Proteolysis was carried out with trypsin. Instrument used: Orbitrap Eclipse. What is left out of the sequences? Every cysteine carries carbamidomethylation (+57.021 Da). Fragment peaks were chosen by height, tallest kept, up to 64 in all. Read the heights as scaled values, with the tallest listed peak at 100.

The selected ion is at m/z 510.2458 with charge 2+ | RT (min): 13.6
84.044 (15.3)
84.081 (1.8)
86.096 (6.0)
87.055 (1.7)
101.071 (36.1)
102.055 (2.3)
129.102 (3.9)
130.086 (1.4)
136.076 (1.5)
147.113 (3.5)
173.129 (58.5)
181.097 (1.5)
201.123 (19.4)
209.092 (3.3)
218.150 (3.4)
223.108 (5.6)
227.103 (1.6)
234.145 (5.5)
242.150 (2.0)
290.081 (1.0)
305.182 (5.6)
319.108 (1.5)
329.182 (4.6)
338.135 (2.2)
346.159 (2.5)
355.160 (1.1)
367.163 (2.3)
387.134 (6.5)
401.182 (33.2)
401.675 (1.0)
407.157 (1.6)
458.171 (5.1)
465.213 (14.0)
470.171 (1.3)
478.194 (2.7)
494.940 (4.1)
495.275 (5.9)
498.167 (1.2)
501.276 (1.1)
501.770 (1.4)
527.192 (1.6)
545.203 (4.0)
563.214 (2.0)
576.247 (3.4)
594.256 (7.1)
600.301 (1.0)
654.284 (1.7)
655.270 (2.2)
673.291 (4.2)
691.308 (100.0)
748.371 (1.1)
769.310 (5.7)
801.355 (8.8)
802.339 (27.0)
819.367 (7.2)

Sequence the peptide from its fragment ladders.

A precursor at m/z 510.2458 with charge 2+ means a neutral mass of 1018.477 Da.

From a start of water plus a proton (19.018), the y ions read from the C-terminal end:
y1 147.113: +128.095 = K
y2 234.145: +87.032 = S
y3 305.182: +71.037 = A
y4 465.213: +160.031 = C(+57.02)
y5 594.256: +129.043 = E
y6 691.308: +97.052 = P
y7 819.367: +128.059 = Q
The gap from the last y ion to the whole peptide (MH+) is 200.12, which corresponds to tentatively L/I + S, or T + V, order unknown

Starting from a proton (1.007), the b series reads from the N-terminus:
b2 201.123: +200.116 = tentatively L/I + S, or T + V, order unknown
b3 329.182: +128.059 = Q

So far the sequence reads [200.116 Da]QPECASK, with masses in place of the unread parts.

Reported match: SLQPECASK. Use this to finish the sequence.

Gap 200.116 -> SL (200.116)
Total: 1018.475 Da calculated, 1018.477 Da from the precursor.

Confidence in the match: confident, 99%
Peaks accounted for: 84.044: imm. E-H2O; 84.081: imm. K-NH3; 86.096: imm. L/I; 101.071: imm. Q; 102.055: imm. E; 129.102: y1-H2O; 130.086: y1-NH3; 147.113: y1; 173.129: a2; 201.123: b2; 209.092: int. PE-H2O; 227.103: int. PE; 234.145: y2; 242.150: int. LQ; 290.081: int. EC; 305.182: y3; 319.108: int. CAS; 329.182: b3; 346.159: y6²⁺; 355.160: int. QPE; 387.134: int. PEC; 401.182: y7-H2O²⁺; 401.675: y7-NH3²⁺; 458.171: int. PECA; 465.213: y4; 545.203: int. PECAS; 576.247: y5-H2O; 594.256: y5; 673.291: y6-H2O; 691.308: y6; 801.355: y7-H2O; 802.339: y7-NH3; 819.367: y7